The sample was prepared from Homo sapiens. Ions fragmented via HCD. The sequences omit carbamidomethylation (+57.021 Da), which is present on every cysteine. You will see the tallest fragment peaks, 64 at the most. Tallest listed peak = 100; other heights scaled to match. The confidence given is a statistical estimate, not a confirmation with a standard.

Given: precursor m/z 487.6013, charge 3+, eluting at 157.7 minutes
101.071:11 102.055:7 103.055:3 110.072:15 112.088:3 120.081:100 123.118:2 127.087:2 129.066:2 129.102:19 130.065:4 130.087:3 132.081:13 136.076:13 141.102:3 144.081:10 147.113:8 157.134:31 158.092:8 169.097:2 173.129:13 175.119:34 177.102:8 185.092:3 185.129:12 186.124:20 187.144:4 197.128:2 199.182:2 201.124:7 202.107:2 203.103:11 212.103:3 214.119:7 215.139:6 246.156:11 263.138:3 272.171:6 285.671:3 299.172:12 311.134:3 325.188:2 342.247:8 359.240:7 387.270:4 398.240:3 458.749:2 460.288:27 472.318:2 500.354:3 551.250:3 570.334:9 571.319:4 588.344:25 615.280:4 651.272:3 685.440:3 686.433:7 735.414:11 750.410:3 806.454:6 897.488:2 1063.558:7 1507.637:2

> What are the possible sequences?
AINVEQAFQTIAR [high, 99%]

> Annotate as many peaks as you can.
Imm-Q (101.071) | Imm-E (102.055) | Imm-R-NH3 (112.088) | Imm-F (120.081) | a(2)+ (157.134) | y(1)-NH3+ (158.092) | y(1)+ (175.119) | b(2)+ (185.129) | NV-CO internal (186.124) | TI-CO internal (187.144) | TI-H2O internal (197.128) | NV internal (214.119) | TI internal (215.139) | y(2)+ (246.156) | y(5)-H2O++ (285.671) | b(3)+ (299.172) | y(3)+ (359.240) | b(4)+ (398.240) | y(8)-H2O++ (458.749) | y(4)+ (460.288) | y(5)-H2O+ (570.334) | y(5)-NH3+ (571.319) | y(5)+ (588.344) | y(6)+ (735.414) | y(7)+ (806.454) | y(9)+ (1063.558)

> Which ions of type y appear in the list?
y1, y2, y3, y4, y5, y6, y7 and y9.

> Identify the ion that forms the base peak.
The signal at m/z 120.081 is annotated Imm-F: the immonium ion of phenylalanine.